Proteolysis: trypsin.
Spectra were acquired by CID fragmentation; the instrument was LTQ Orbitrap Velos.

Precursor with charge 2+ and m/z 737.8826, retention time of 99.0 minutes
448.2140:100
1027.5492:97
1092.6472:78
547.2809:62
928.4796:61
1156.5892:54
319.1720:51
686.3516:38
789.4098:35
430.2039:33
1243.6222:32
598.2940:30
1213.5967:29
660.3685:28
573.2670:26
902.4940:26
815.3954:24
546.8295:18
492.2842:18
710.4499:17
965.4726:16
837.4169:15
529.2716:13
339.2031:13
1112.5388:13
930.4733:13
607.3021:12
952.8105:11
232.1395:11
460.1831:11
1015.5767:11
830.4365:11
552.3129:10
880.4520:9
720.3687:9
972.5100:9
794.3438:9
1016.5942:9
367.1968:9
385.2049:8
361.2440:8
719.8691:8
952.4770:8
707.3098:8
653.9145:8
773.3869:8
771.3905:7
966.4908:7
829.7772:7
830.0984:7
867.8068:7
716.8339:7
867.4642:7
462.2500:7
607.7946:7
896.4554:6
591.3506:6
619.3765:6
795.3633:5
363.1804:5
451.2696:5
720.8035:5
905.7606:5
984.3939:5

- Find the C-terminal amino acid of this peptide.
  Arginine, symbol R.

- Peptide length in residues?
  The peptide has 14 residues.

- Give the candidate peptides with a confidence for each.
  GAEMAILELVESGR, very high

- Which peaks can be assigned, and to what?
  y2 at 232.1395; y3 at 319.1720; y4-H2O at 430.2039; y4 at 448.2140; b5 at 460.1831; y5-H2O at 529.2716; y5 at 547.2809; b6 at 573.2670; y6 at 660.3685; b7 at 686.3516; y7 at 789.4098; b8 at 815.3954; y8 at 902.4940; b9 at 928.4796; y9 at 1015.5767; b10 at 1027.5492; b11 at 1156.5892; b12 at 1243.6222